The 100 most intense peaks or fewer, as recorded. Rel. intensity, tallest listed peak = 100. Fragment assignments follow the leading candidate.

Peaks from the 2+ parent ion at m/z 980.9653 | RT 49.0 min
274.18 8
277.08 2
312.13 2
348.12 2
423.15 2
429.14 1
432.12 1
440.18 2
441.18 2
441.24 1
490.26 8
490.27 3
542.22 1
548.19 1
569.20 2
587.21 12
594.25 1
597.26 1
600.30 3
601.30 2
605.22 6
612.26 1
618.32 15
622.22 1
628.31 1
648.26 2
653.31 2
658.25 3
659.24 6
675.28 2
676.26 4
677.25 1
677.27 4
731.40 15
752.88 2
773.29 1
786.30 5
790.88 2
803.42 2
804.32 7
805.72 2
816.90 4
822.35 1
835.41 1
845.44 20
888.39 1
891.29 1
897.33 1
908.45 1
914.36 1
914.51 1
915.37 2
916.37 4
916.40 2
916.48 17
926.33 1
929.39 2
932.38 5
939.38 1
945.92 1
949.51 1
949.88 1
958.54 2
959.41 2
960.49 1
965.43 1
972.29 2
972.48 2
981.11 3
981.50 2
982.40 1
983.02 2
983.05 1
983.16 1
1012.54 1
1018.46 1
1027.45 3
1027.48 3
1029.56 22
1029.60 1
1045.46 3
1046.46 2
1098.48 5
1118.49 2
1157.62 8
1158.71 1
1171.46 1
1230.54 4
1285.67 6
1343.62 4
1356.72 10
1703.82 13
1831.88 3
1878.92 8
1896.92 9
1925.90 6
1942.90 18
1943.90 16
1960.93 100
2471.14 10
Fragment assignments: 274.18 (y2) | 490.26 (y4) | 618.32 (y5) | 731.40 (y6) | 845.44 (y7) | 916.48 (y8) | 1029.56 (y9) | 1157.62 (y10) | 1285.67 (y11) | 1356.72 (y12) | 816.90 (y14(2+)) | 1703.82 (y15) | 1831.88 (y16) | 605.22 (b5) | 676.26 (b6) | 804.32 (b7) | 932.38 (b8) | 1045.46 (b9) | 1230.54 (b11) | 1343.62 (b12) | 600.30 (y5-H2O) | 601.30 (y5-NH3) | 1012.54 (y9-NH3) | 440.18 (b4-H2O) | 587.21 (b5-H2O) | 612.26 (b6-CH4SO) | 658.25 (b6-H2O) | 659.24 (b6-NH3) | 786.30 (b7-H2O) | 914.36 (b8-H2O) | 1027.45 (b9-H2O) | 1098.48 (b10-H2O) | 648.26 (a6) | 1960.93 (precursor) | 277.08 (int EM(ox)) | 348.12 (int AEM(ox)) | 441.24 (int AQQL) | 1046.46 (b9 isotope)
Sequences that fit:
#1 EQAEM(ox)AQQLANLQTDVR 99%
Chemical formula: C79H133N25O31S; Calculated monoisotopic mass: 1959.9320 Da; Bond coverage: 13 of 16; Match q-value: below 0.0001; From protein: Amyloid-beta A4 protein (appa, A0A8C9YXR9); Precursor neutral mass: 1959.916 Da

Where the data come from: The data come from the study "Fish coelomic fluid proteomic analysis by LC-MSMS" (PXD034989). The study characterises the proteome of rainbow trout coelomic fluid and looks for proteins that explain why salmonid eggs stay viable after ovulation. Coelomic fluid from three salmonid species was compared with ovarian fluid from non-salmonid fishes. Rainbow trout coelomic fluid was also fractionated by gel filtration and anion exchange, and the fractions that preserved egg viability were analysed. The proteins had been digested by trypsin. Instrument: timsTOF Pro.